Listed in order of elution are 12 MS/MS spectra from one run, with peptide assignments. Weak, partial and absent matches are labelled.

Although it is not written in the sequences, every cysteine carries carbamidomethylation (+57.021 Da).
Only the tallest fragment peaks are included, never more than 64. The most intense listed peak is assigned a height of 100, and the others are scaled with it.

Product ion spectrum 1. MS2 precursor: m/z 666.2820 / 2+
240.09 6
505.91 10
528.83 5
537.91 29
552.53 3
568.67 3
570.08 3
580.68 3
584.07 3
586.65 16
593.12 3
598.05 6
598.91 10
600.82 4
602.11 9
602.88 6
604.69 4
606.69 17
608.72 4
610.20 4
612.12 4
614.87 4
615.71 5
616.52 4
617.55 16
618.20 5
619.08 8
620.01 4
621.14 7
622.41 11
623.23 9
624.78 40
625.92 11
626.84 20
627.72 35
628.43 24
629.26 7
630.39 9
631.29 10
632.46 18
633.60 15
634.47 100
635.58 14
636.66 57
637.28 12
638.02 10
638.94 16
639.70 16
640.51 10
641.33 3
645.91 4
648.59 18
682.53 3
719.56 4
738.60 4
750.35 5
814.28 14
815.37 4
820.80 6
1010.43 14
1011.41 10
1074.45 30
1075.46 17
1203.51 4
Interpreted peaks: 240.09 (b2-18); 505.91 (b8^2+); 537.91 (y8^2+); 598.05 (y4); 602.11 (y9^2+); 814.28 (y6); 815.37 (y6 iso1); 1010.43 (b8); 1011.41 (b8 iso1); 1074.45 (y8); 1075.46 (y8 iso1); 1203.51 (y9)
Ranked matches:
1) KEPYSEEM[Oxidation]M[Oxidation]R - probable, 90%

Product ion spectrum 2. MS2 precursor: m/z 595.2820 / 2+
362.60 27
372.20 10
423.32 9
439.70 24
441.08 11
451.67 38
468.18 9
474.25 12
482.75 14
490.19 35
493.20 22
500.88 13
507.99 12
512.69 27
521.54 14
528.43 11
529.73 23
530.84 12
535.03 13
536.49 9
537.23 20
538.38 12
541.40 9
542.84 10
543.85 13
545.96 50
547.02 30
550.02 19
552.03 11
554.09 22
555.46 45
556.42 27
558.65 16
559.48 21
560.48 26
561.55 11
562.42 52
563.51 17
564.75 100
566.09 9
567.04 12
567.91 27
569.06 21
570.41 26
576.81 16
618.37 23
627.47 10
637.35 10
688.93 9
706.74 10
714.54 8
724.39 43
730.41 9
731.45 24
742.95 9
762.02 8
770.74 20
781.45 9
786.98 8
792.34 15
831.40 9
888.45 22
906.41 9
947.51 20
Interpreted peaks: 372.20 (y3); 947.51 (y8)
Ranked matches:
1) EISDDEEKPK - probable, 90%

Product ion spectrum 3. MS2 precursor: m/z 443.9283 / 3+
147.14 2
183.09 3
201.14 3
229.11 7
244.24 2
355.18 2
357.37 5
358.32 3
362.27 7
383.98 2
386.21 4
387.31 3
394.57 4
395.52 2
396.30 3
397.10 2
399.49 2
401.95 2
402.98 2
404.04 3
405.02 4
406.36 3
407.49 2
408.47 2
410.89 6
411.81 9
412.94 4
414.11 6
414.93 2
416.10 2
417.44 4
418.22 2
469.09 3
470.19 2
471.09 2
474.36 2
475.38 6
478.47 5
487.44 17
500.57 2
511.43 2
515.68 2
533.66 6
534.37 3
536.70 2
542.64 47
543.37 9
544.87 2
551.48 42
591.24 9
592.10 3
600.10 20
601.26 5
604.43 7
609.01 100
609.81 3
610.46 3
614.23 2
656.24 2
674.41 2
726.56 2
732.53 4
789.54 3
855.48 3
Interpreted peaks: 201.14 (a2); 229.11 (b2); 357.37 (b3); 362.27 (y3); 475.38 (y4); 487.44 (y8^2+); 542.64 (y9-18^2+); 551.48 (y9^2+); 600.10 (y10-18^2+); 604.43 (y5); 609.01 (y10^2+); 732.53 (y6); 855.48 (b7)
Ranked matches:
1) IDQLKQELSKK - confident, 99%

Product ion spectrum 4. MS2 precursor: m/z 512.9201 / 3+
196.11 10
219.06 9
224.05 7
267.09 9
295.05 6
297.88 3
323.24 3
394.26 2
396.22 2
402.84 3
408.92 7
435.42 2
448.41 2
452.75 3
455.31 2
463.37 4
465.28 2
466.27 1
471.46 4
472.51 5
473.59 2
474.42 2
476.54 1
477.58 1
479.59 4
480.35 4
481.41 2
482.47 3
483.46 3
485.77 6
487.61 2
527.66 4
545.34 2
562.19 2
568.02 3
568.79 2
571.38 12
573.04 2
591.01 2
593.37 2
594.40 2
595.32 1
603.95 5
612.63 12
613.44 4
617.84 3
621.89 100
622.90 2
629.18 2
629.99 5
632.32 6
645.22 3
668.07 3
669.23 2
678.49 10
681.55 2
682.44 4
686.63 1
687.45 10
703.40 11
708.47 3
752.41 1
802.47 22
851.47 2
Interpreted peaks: 267.09 (a2 or y2-17); 295.05 (b2); 463.37 (b9^2+); 465.28 (b4-18); 571.38 (y11^2+); 594.40 (y5-18); 612.63 (y5 or y12-18^2+); 621.89 (y12^2+); 678.49 (y13-18^2+)
Ranked matches:
1) YMTSGQGSLTLNHK - probable, 90%

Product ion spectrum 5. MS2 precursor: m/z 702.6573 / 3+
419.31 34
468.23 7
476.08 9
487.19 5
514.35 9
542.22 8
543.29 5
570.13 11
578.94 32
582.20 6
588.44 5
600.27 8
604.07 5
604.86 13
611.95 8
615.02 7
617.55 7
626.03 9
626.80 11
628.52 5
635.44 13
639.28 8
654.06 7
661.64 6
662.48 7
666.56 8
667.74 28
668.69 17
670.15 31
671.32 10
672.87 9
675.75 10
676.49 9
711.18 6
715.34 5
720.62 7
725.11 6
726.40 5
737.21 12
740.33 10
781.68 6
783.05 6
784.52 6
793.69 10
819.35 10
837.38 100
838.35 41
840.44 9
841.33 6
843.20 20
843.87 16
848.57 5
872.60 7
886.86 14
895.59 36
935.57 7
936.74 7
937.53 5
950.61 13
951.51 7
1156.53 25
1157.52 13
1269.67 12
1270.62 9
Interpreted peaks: 419.31 (y7^2+); 476.08 (y4 or y8^2+); 514.35 (b9^2+ or a5); 542.22 (b5); 578.94 (b10^2+); 604.86 (y10^2+); 635.44 (b11^2+); 639.28 (y5); 670.15 (b6); 671.32 (b6 iso1); 740.33 (y6); 783.05 (y13^2+); 784.52 (b7); 819.35 (y7-18); 837.38 (y7); 838.35 (y7 iso1); 895.59 (y15^2+); 950.61 (y8 or y16-18^2+); 1156.53 (b10); 1157.52 (b10 iso1); 1269.67 (b11); 1270.62 (b11 iso1)
Ranked matches:
1) STQPQQNNEELPTYEEAK - confident, 99%

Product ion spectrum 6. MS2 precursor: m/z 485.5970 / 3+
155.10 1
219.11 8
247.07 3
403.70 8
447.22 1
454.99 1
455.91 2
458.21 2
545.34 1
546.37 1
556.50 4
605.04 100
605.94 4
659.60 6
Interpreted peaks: 219.11 (a2); 247.07 (b2); 403.70 (y11^3+); 556.50 (y10^2+); 605.04 (y11^2+)
Ranked matches:
1) M[Oxidation]VPPRPDSLTGLR - possible, 60%

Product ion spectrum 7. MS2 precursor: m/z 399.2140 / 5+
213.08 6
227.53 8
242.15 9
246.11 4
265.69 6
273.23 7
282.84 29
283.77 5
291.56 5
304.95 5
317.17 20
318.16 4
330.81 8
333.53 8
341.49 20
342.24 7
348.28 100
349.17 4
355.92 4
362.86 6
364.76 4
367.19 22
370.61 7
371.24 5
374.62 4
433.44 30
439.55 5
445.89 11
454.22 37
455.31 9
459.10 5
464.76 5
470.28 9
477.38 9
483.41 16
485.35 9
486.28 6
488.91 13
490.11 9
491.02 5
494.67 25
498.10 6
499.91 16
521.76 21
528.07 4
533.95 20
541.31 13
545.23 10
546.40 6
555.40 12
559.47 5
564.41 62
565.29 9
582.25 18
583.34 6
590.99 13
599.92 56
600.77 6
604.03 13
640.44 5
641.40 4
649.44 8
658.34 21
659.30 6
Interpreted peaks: 246.11 (y2); 317.17 (y3 or b2); 348.28 (y6^2+); 433.44 (y8^2+ or b11^3+); 454.22 (y4); 455.31 (y4 iso1); 499.91 (b8^2+); 545.23 (b4); 555.40 (y10^2+ or b9-18^2+); 564.41 (b9^2+); 582.25 (y5); 583.34 (y5 iso1); 599.92 (b10^2+); 604.03 (y11^2+); 649.44 (b11^2+); 658.34 (b5); 659.30 (b5 iso1)
Ranked matches:
1) CRLDIKPDEAVLQHAAR - confident, 99%

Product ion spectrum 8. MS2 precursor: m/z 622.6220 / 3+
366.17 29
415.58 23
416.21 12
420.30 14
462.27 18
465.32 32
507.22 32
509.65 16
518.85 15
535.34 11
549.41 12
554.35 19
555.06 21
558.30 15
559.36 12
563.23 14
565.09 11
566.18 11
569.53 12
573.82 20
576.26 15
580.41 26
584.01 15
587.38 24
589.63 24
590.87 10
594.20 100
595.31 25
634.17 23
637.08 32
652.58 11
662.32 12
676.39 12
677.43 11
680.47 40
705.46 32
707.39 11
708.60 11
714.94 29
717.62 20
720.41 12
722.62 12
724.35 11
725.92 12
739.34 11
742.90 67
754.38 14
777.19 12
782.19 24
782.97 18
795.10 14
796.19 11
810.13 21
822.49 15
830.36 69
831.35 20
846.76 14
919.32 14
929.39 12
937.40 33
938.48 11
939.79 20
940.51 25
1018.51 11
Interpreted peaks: 366.17 (b6^2+); 420.30 (y4); 465.32 (b8^2+); 507.22 (y5); 518.85 (y10^2+); 576.26 (y6-18); 580.41 (b10^2+); 594.20 (y6); 595.31 (y6 iso1); 634.17 (b5); 637.08 (b11^2+); 680.47 (b12^2+); 707.39 (y7); 810.13 (b15^2+); 830.36 (b7); 831.35 (b7 iso1); 929.39 (b8); 937.40 (y9); 938.48 (y9 iso1)
Ranked matches:
1) GHYEFPVVDDLSSGDTK - confident, 99%

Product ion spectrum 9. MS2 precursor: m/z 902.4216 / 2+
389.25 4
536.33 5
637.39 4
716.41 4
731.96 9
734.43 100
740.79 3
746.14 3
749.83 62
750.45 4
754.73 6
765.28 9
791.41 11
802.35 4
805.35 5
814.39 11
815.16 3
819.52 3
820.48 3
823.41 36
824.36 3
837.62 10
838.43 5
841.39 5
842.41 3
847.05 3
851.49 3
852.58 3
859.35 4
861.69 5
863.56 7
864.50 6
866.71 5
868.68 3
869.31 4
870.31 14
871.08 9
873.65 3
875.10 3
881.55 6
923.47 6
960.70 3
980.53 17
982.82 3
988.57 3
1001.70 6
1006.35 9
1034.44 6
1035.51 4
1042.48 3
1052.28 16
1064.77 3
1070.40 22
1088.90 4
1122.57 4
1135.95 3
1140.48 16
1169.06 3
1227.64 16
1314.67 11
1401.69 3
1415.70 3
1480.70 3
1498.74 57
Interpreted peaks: 389.25 (y3); 536.33 (y4); 637.39 (y5); 716.41 (y6-18); 734.43 (y6); 749.83 (y13^2+); 814.39 (y14-18^2+); 823.41 (y14^2+); 863.56 (y7-18); 881.55 (y7); 923.47 (b9); 980.53 (y8); 1042.48 (a10); 1052.28 (b10-18); 1070.40 (b10); 1122.57 (y9-18); 1140.48 (y9); 1227.64 (y10); 1314.67 (y11); 1401.69 (y12); 1415.70 (b13); 1480.70 (y13-18); 1498.74 (y13)
Ranked matches:
1) SAM[Oxidation]PSSSCVFPTFTLR - confident, 99%

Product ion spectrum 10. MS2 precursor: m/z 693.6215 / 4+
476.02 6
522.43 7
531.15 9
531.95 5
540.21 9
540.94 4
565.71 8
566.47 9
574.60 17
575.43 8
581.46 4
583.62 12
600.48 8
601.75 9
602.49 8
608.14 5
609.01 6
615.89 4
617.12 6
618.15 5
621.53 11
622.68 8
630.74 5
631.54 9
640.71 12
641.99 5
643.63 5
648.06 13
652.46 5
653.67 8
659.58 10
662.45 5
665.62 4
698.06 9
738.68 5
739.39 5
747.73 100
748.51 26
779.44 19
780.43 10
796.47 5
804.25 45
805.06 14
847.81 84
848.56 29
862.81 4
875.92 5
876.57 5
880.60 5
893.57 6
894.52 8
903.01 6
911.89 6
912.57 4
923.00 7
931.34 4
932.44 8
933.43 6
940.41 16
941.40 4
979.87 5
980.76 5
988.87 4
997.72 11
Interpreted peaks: 565.71 (y15^3+); 600.48 (y5); 698.06 (y12^2+ or y19^3+); 747.73 (y13^2+); 779.44 (b8); 780.43 (b8 iso1); 804.25 (y14^2+); 847.81 (y15^2+); 893.57 (b9); 940.41 (y17^2+)
Ranked matches:
1) VGDHISAVNGQSIVDLSHDNIVQLIK - probable, 90%

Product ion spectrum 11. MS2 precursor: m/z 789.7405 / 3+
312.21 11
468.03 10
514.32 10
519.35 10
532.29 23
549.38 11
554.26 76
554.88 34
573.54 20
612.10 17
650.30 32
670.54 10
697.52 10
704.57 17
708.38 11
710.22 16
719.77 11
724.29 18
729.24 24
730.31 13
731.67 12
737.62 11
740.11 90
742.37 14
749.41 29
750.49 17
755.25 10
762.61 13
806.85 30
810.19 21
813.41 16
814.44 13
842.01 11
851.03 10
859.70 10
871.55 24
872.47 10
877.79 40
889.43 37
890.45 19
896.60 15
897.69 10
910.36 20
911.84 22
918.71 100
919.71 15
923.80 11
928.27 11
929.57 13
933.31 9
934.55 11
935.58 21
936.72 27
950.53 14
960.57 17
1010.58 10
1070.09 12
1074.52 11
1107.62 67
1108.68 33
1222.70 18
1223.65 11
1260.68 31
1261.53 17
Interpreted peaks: 514.32 (b5-18); 532.29 (b5); 549.38 (y5); 554.26 (y10^2+); 573.54 (b11^2+); 612.10 (y11^2+); 650.30 (y6); 670.54 (b13-18^2+); 704.57 (y13^2+); 740.11 (y14^2+); 742.37 (b7); 749.41 (y7); 750.49 (y7 iso1); 810.19 (b15^2+); 813.41 (y15^2+); 859.70 (b16^2+); 889.43 (b8); 890.45 (b8 iso1); 896.60 (y8); 897.69 (y8 iso1); 918.71 (y17^2+); 936.72 (b18-18^2+); 960.57 (b9); 1010.58 (y9); 1074.52 (b10); 1107.62 (y10); 1108.68 (y10 iso1); 1222.70 (y11); 1223.65 (y11 iso1); 1260.68 (b12); 1261.53 (b12 iso1)
Ranked matches:
1) LVATM[Oxidation]PLFANADPNFVTAMLSK - confident, 99%

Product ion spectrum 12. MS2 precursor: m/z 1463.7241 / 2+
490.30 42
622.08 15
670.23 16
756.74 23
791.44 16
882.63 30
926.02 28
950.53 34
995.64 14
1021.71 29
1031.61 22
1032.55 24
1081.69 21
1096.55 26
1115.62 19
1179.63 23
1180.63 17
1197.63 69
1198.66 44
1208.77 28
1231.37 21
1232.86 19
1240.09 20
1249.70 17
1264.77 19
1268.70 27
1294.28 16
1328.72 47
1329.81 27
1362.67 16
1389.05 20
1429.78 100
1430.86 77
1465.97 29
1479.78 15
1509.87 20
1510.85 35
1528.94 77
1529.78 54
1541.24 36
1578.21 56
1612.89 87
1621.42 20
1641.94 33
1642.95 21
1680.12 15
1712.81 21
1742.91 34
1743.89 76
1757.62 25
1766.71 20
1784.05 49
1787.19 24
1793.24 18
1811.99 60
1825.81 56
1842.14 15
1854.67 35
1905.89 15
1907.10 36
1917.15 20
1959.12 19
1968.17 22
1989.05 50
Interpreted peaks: 490.30 (y4); 882.63 (y8); 995.64 (y9); 1021.71 (b9); 1096.55 (y10); 1179.63 (y11-18); 1180.63 (y11-18 iso1); 1197.63 (y11); 1198.66 (y11 iso1); 1240.09 (y22^2+); 1328.72 (y12); 1329.81 (y12 iso1); 1429.78 (y13); 1430.86 (y13 iso1); 1479.78 (b13-18); 1528.94 (y14); 1529.78 (y14 iso1); 1641.94 (y15); 1642.95 (y15 iso1); 1742.91 (y16); 1905.89 (y17)
Ranked matches:
1) FTSIPAAFWYTIVTMTTLGYGDM[Oxidation]VPK - probable, 90%

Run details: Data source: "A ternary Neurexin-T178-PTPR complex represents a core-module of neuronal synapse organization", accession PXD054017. Organisms in this study: Mus musculus and Rattus norvegicus. Experimental condition: material: brain membrane fraction; treatment: affinity purification with anti-NRX1A; method: Orbitrap Elite, CID top10. Protein digestion was performed with trypsin. Which fragmentation method? CID. Fragments were measured at unit resolution, so match them within 0.5 m/z.